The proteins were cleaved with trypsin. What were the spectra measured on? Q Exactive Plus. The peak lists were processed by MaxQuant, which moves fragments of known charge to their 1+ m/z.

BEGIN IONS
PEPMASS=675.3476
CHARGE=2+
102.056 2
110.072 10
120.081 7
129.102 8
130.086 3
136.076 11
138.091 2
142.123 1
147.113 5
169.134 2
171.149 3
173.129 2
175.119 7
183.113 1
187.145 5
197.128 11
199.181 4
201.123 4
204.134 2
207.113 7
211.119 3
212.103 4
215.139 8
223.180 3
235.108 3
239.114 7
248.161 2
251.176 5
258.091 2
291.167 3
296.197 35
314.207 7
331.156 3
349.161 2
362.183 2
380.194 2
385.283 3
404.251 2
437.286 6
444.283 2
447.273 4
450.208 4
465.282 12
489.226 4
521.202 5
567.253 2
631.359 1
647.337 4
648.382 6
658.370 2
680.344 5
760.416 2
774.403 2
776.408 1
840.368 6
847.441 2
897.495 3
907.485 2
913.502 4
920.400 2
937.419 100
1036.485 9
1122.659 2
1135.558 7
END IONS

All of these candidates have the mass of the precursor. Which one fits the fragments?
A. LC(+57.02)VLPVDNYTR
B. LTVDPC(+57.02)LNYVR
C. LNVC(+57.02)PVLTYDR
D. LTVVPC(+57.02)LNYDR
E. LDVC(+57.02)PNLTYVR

(D)
Matched b and y ions per candidate: 1 for A, 5 for B, 2 for C, 10 for D and 1 for E.

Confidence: 99%
Matched peaks: 136.076 (imm(Y)); 173.129 (internal TV-28); 175.119 (y1); 183.113 (internal TV-18); 187.145 (a2); 197.128 (b2-18); 201.123 (internal TV); 215.139 (b2); 258.091 (internal PC(+57.02)); 296.197 (b3-18); 314.207 (b3); 567.253 (y4); 680.344 (y5); 840.368 (y6); 897.495 (b8); 920.400 (y7-17); 937.419 (y7); 1036.485 (y8); 1135.558 (y9)